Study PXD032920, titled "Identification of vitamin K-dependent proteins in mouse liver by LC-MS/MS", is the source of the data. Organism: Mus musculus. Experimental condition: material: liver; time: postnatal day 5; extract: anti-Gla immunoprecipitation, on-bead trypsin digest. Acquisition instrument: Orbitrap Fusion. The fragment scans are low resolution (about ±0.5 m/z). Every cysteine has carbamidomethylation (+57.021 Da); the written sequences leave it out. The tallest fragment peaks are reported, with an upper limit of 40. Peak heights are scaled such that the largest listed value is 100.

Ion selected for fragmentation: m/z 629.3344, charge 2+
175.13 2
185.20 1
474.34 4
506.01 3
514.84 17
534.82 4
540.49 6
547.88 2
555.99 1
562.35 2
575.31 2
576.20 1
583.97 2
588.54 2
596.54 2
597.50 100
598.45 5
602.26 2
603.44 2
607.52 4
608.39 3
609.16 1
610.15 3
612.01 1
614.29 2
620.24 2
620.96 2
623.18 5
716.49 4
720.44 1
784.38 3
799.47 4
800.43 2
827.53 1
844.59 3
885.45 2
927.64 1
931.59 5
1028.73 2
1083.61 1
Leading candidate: no reliable match